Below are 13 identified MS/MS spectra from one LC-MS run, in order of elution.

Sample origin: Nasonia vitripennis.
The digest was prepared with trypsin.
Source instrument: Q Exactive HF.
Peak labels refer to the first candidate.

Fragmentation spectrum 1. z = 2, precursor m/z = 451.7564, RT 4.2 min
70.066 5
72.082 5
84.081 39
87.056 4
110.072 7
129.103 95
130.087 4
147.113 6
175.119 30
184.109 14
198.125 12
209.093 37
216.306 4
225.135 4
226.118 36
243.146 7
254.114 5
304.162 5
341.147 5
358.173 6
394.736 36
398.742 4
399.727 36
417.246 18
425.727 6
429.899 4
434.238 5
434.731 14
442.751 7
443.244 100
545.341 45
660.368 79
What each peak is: parent-NH3^2 (443.244) | y5 (660.368) | y4 (545.341) | imm K-NH3 (84.081) | b2-NH3 (226.118) | y6^2 (394.736) | y1 (175.119) | y3 (417.246) | b2 (243.146) | parent-H2O^2 (442.751) | b3 (358.173) | b3-NH3 (341.147) | y2 (304.162) | b2-H2O (225.135) | a1 (87.056)
Best candidate: NKDKLER
Reliability: high

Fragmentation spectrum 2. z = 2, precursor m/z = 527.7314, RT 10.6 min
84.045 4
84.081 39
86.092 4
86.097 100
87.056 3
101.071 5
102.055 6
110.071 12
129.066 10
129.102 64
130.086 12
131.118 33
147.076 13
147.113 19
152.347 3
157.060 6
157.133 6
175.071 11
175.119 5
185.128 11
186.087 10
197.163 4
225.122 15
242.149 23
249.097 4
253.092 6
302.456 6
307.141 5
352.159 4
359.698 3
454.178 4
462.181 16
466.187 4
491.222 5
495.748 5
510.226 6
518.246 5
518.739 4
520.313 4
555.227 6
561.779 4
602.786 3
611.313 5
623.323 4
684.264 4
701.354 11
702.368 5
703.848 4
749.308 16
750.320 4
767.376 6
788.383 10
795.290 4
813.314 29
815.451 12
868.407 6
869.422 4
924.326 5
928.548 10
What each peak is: imm L/I (86.097) | y1-H2O (129.102) | imm K-NH3 (84.081) | y6 (813.314) | b2 (242.149) | y1 (147.113) | y7-H2O^2 (462.181) | y6-CH4SO (749.308) | b2-NH3 (225.122) | y1-NH3 (130.086) | y4 (555.227) | imm E (102.055) | imm Q (101.071) | y2 (307.141) | imm E-H2O (84.045) | y3 (454.178) | y6-H2O (795.290) | y5 (684.264)
Best candidate: LQEETM[+15.9949]C[+57.0215]K
Reliability: high

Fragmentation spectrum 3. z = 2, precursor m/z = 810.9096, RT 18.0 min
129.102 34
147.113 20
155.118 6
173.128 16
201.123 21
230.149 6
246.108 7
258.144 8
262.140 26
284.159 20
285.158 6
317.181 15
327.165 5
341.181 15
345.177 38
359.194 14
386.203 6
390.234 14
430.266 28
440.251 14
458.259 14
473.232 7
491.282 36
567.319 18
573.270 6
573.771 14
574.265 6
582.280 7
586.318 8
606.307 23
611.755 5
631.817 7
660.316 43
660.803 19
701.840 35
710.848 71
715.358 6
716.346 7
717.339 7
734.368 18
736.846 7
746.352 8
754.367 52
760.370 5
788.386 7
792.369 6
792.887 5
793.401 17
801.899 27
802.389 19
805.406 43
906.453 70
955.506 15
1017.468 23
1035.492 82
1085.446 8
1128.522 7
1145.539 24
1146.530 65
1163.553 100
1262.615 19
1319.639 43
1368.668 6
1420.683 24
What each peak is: y10 (1163.553) | y9 (1035.492) | y13^2 (710.848) | y8 (906.453) | y10-NH3 (1146.530) | y14^2 (754.367) | y12^2 (660.316) | y7 (805.406) | y12 (1319.639) | int(DTK) (345.177) | y4 (491.282) | y13-H2O^2 (701.840) | y1-H2O (129.102) | a5 (430.266) | parent-H2O^2 (801.899) | y2 (262.140) | y13 (1420.683) | y10-H2O (1145.539) | y5 (606.307) | b2 (201.123) | y1 (147.113) | b3-H2O (284.159) | y11 (1262.615) | parent-NH3^2 (802.389) | y6 (734.368) | a2 (173.128) | b4-H2O (341.181) | b4 (359.194) | b5-H2O (440.251) | y10-NH3^2 (573.771) | y3 (390.234) | b5 (458.259) | int(TGV) (258.144) | b6 (586.318) | y10^2 (582.280) | int(QDTK) (473.232) | y6-NH3 (717.339) | int(STG) (246.108) | y11^2 (631.817) | y7-NH3 (788.386) | y10-H2O^2 (573.270) | int(GVQ) (285.158) | int(TGVQ) (386.203) | int(TK) (230.149) | b7 (715.358) | int(DTK-H2O) (327.165)
Best candidate: ISTGVQETAQDTKDK
Reliability: high

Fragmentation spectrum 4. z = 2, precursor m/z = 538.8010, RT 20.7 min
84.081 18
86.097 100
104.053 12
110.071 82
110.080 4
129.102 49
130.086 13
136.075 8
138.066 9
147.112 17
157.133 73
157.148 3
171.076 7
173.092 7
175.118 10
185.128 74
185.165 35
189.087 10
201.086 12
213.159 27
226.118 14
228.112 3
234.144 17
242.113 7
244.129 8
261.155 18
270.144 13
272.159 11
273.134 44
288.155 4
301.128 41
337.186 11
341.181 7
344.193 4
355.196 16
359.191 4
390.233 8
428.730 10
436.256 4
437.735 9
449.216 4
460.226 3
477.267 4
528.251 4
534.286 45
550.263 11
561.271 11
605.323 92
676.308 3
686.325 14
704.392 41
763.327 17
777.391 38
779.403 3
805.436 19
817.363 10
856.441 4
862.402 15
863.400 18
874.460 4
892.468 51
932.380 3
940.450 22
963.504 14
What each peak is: imm L/I (86.097) | y7 (605.323) | b2 (185.128) | a2 (157.133) | y10 (892.468) | y1-H2O (129.102) | y6 (534.286) | y8 (704.392) | y9 (805.436) | imm K-NH3 (84.081) | y1 (147.112) | y2 (234.144) | b4-H2O (355.196) | int(SGV-H2O) (226.118) | y11 (963.504) | int(STV-H2O) (270.144) | y1-NH3 (130.086) | b3 (272.159) | int(ST) (189.087) | y10-H2O^2 (437.735) | int(SGV) (244.129) | y4 (390.233) | int(ST-H2O) (171.076) | int(ASTV) (359.191) | y5 (477.267) | y10-H2O (874.460) | int(STV) (288.155)
Best candidate: LASTVAGSGVSK
Reliability: high
Probable second peptide in the scan: HYGGLTGMNK (2+), giving y2 (261.155) | b2 (301.128) | y4 (449.216) | b5 (528.251) | y5 (550.263) | b7 (686.325) | y8 (777.391) | b8 (817.363) | y9 (940.450)

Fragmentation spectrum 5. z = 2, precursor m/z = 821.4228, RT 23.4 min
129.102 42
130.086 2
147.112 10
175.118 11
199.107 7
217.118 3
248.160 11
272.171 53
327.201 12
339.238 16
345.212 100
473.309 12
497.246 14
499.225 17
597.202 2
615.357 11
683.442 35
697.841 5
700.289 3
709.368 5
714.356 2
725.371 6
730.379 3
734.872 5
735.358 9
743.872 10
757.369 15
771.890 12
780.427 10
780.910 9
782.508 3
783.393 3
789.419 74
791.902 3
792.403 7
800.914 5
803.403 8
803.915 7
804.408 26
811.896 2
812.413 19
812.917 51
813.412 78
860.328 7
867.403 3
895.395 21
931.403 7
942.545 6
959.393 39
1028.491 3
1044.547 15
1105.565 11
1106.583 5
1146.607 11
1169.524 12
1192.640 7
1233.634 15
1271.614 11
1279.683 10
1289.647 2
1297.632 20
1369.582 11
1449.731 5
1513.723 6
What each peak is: y3 (345.212) | parent-NH3^2 iso1 (813.412) | parent-CH4SO^2 (789.419) | parent-NH3^2 (812.917) | y1-H2O (129.102) | b8 (959.393) | y6 (683.442) | b8-CH4SO (895.395) | b11 (1297.632) | parent-H2O^2 (812.413) | int(PLK) (339.238) | y13^2 (757.369) | y3-H2O (327.201) | b10 (1169.524) | y4 (473.309) | y2 (248.160) | y1 (147.112) | y11 (1279.683) | b2-NH3 (199.107) | a8 (931.403) | y10 (1192.640) | b7 (860.328) | y13-CH4SO^2 (725.371) | y8 (942.545) | y13 (1513.723) | y13-CH4SO (1449.731) | b12^2 (697.841) | b6 (700.289) | y7 (782.508) | y1-NH3 (130.086)
Best candidate: KSM[+15.9949]SSYC[+57.0215]VPLKPTK
Reliability: high

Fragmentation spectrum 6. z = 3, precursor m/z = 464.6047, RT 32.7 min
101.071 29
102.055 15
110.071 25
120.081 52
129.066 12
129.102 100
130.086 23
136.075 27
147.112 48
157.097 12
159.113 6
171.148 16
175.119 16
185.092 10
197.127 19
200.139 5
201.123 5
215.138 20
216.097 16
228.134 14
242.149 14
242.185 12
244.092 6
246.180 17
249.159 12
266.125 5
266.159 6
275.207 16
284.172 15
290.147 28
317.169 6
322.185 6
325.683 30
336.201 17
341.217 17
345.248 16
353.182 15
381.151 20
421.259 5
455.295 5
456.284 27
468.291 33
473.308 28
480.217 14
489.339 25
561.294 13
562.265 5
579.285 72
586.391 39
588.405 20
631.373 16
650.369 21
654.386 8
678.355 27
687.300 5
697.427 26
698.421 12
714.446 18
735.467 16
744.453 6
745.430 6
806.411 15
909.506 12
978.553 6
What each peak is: y1-H2O (129.102) | b5 (579.285) | y1 (147.112) | y5 (586.391) | imm Q (101.071) | b5^2 (290.147) | y4 (473.308) | y4-NH3 (456.284) | b6 (678.355) | y6-NH3 (697.427) | imm H (110.071) | y1-NH3 (130.086) | int(HQD) (381.151) | y6 (714.446) | y2 (246.180) | b3 (336.201) | int(VQI) (341.217) | y3 (345.248) | a2 (171.148) | b7 (806.411) | int(VHQD) (480.217) | y4-H2O (455.295) | b5-NH3 (562.265)
Best candidate: VVHQDVQIQVVK
Reliability: high

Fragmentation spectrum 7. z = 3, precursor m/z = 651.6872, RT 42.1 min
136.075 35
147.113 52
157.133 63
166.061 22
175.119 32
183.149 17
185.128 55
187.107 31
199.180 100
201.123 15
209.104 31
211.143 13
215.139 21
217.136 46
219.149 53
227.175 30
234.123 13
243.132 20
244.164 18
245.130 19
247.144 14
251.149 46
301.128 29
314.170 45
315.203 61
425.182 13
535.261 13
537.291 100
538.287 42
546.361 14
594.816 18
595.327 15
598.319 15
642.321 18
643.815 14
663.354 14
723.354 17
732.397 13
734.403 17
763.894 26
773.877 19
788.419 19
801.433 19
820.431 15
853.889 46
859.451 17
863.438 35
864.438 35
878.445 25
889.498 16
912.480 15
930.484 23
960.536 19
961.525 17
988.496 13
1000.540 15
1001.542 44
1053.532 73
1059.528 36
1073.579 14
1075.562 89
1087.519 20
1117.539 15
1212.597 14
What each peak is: a2 (157.133) | y3 (315.203) | b2 (185.128) | y1 (147.113) | b3 (314.170) | y14^2 (763.894) | y12-H2O^2 (642.321) | b16-H2O^2 (859.451) | y6 (598.319) | y15^2 (820.431) | y2-NH3 (201.123) | y9 (912.480)
Best candidate: ALEIPKM[+15.9949]LEGEKPADPAK
Reliability: fairly high

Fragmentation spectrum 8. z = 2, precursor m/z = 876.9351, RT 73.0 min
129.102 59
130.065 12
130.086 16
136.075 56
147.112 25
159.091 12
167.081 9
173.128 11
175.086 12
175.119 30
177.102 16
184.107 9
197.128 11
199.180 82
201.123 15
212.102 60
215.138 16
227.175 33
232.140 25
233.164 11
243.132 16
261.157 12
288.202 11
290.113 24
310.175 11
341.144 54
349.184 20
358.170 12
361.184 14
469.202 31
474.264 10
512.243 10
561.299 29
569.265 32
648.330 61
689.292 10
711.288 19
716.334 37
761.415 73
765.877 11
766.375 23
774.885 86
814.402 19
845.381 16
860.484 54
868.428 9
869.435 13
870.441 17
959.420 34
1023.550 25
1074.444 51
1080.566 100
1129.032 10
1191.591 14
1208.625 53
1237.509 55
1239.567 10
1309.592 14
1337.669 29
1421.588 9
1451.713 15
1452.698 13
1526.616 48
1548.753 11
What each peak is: y10 (1080.566) | y14^2 (774.885) | y7 (761.415) | y6 (648.330) | int(PN) (212.102) | imm Y (136.075) | int(PNE) (341.144) | y8 (860.484) | y11 (1208.625) | int(PNEQ) (469.202) | y1 (175.119) | y12 (1337.669) | y5 (561.299) | y9 (1023.550) | y2 (232.140) | y14-NH3^2 (766.375) | int(IE-CO) (215.138) | int(IE) (243.132) | a2 (177.102) | y13 (1451.713) | int(LS) (201.123) | y3 (361.184) | y11-NH3 (1191.591) | y14-H2O^2 (765.877) | int(LS-CO) (173.128) | y14 (1548.753) | y4 (474.264) | int(PNEQGY) (689.292) | int(PN-CO) (184.107)
Best candidate: GFPNEQGYVLSSIEGR
Reliability: high

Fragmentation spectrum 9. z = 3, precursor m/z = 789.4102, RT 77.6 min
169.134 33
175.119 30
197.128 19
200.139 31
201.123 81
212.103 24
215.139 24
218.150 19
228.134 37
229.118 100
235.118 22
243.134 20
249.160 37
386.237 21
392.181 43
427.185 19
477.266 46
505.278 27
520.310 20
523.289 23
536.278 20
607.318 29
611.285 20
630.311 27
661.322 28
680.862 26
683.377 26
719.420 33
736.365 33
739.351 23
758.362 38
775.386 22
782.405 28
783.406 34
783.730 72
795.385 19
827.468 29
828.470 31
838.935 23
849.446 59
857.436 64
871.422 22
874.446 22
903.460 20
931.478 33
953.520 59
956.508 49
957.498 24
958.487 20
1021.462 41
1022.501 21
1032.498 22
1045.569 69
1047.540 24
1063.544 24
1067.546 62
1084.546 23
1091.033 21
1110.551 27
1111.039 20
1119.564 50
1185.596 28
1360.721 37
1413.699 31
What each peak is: b2 (229.118) | a2 (201.123) | parent-NH3^3 (783.730) | y9 (953.520) | y9^2 (477.266) | b3 (392.181) | int(IGG) (228.134) | parent-H2O^3 (783.406) | y7 (719.420) | b16^2 (931.478) | b12 (1413.699) | y14^2 (782.405) | y5 (505.278) | b20^2 (1110.551) | y15^2 (838.935)
Best candidate: VEYINALGYFKDPHTIGGIMK
Reliability: fairly high

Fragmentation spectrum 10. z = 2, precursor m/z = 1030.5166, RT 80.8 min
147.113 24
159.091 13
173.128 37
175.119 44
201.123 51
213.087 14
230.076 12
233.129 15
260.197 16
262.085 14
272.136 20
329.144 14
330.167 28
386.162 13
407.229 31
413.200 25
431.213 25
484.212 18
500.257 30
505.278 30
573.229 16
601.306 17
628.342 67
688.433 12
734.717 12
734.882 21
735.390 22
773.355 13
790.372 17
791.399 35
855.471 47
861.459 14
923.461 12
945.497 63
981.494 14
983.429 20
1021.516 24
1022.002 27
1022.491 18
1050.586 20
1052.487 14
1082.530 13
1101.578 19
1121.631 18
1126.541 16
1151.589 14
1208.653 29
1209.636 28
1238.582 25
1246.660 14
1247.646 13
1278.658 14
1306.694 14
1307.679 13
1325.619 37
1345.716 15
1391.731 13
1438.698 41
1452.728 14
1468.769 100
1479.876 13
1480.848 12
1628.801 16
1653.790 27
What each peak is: y13 (1468.769) | b2 (201.123) | a2 (173.128) | y11 (1208.653) | b3 (330.167) | b4 (431.213) | b4-H2O (413.200) | y1 (147.113) | y13^2 iso1 (735.390) | y13^2 (734.882) | y9 (1050.586) | y10 (1121.631) | b5-H2O (573.229) | y14 (1628.801) | y2 (260.197)
Best candidate: SLETC[+57.0215]PYSANTFSDILIK at M+1
Reliability: fairly high

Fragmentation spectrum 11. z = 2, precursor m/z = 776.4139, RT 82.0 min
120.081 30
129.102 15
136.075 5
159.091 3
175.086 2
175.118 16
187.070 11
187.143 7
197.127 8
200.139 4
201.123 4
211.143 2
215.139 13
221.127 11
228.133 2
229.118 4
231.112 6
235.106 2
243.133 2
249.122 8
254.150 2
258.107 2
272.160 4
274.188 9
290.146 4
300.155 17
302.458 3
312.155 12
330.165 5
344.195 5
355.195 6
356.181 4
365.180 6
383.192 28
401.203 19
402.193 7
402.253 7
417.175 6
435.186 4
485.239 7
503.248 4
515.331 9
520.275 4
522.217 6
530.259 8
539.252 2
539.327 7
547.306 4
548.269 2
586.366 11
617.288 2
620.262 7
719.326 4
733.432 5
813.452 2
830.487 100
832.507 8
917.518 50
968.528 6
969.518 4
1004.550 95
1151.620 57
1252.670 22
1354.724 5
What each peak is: y7 (830.487) | y9 (1004.550) | y10 (1151.620) | y8 (917.518) | imm F (120.081) | b4-H2O (383.192) | y11 (1252.670) | b4 (401.203) | b3 (300.155) | y1 (175.118) | int(LT) (215.139) | int(DLT-H2O) (312.155) | int(TF-CO) (221.127) | y5 (586.366) | b2 (187.070) | y4 (515.331) | y2 (274.188) | int(TF) (249.122) | int(LT-H2O) (197.127) | b5-H2O (530.259) | int(LT-CO) (187.143) | int(TF-H2O) (231.112) | int(DLT) (330.165) | y6 (733.432) | a3 (272.160) | int(DL-CO) (201.123) | int(DL) (229.118) | a5 (520.275) | int(QV-CO) (200.139) | b6-H2O (617.288) | int(FS) (235.106) | int(QV) (228.133) | b5 (548.269)
Best candidate: ADLTFSSPFALQVR
Reliability: high

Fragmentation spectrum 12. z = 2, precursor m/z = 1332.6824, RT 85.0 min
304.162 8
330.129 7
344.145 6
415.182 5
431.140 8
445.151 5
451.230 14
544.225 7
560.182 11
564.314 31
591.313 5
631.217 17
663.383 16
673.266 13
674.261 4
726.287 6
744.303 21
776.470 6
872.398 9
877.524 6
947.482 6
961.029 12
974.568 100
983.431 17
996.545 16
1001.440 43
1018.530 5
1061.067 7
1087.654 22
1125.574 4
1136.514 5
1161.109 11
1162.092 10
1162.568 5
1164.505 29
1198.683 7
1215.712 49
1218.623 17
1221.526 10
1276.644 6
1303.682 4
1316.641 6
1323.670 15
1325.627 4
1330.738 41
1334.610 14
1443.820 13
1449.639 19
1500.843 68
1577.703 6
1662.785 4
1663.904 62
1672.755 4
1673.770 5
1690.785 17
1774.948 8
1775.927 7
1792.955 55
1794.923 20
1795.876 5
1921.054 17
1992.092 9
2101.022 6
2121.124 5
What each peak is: y8 (974.568) | y13 (1500.843) | y14 (1663.904) | y15 (1792.955) | y10 (1215.712) | b9 (1001.440) | y11 (1330.738) | y4 (564.314) | b10 (1164.505) | y9 (1087.654) | b7 (744.303) | b13 (1449.639) | b15 (1690.785) | b9-H2O (983.431) | y16 (1921.054) | y21^2 (1218.623) | y5 (663.383) | y17^2 (996.545) | parent-H2O^2 (1323.670) | b12 (1334.610) | y3 (451.230) | b6 (673.266) | y12 (1443.820) | y16^2 (961.029) | y20^2 (1161.109) | b11 (1221.526) | y17 (1992.092) | b8 (872.398) | y15-H2O (1774.948) | y2 (304.162) | int(DDAE) (431.140) | y15-NH3 (1775.927) | y18^2 (1061.067) | y10-NH3 (1198.683) | b5 (544.225) | int(AEE) (330.129) | b3 (344.145) | b19 (2101.022) | b14 (1577.703) | y6 (776.470) | y7 (877.524) | b7-H2O (726.287) | b4 (415.182) | b15-NH3 (1673.770) | a10 (1136.514) | y18 (2121.124) | y19^2 (1125.574) | b15-H2O (1672.755) | a15 (1662.785)
Best candidate: IDDAEEAKEYGIDQLPTLVLFER
Reliability: fairly high

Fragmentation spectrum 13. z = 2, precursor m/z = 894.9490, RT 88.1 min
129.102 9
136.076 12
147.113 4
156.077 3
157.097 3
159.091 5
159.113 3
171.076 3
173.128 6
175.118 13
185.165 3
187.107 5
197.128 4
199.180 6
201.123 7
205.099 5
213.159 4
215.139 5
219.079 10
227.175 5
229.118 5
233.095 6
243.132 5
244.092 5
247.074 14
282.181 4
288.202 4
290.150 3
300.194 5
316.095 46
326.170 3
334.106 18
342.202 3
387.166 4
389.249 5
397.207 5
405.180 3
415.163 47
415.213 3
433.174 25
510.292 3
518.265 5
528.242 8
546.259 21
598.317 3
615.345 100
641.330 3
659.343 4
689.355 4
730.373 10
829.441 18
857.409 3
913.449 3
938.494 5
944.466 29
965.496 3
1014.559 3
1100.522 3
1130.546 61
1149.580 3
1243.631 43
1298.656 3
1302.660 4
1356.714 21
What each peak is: y5 (615.345) | y9 (1130.546) | b4-H2O (415.163) | b3-H2O (316.095) | y10 (1243.631) | y8 (944.466) | b4 (433.174) | y11 (1356.714) | b5 (546.259) | b3 (334.106) | y7 (829.441) | b2 (247.074) | y1 (175.118) | a2 (219.079) | y6 (730.373) | int(II-CO) (199.180) | imm W (159.091) | int(II) (227.175) | int(TL) (215.139) | y3 (389.249) | a5 (518.265) | int(SV) (187.107) | y2 (288.202) | b6 (659.343) | int(TL-H2O) (197.128) | int(VI) (213.159) | int(SV-CO) (159.113) | a4 (405.180) | b6-H2O (641.330) | int(VI-CO) (185.165) | y5-NH3 (598.317)
Best candidate: DMSVIIWDVDPETLR
Reliability: high